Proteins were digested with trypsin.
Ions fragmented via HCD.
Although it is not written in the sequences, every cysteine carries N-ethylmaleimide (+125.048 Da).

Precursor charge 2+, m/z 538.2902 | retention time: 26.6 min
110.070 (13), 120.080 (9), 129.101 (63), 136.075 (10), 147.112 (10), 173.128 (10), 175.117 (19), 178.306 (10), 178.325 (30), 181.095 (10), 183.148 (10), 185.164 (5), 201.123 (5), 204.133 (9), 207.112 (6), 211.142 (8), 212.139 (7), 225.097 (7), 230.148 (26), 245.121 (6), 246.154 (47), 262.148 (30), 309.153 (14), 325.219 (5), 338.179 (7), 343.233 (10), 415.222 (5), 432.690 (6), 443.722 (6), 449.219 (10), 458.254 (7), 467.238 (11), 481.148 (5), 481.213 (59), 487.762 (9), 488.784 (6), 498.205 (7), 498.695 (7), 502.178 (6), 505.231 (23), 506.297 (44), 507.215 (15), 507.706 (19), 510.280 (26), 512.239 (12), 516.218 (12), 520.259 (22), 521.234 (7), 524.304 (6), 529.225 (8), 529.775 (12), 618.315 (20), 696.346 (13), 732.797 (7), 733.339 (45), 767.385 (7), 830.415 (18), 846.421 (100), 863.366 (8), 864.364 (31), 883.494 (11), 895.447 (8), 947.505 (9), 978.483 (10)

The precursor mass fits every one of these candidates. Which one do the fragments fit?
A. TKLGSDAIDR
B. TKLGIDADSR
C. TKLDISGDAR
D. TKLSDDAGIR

Candidate C. In terms of matched b and y ions, the counts are 6 for A, 7 for B, 11 for C and 6 for D.

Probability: 0.99
Assigned peaks:
| m/z | ion |
|---|---|
| 175.117 | y1 |
| 246.154 | y2 |
| 505.231 | y5 |
| 618.315 | y6 |
| 733.339 | y7 |
| 846.421 | y8 |
| 487.762 | y9++ |
| 230.148 | b2 |
| 343.233 | b3 |
| 458.254 | b4 |
| 830.415 | b8 |
| 212.139 | b2-H2O |
| 325.219 | b3-H2O |
| 529.775 | prec-NH3++ |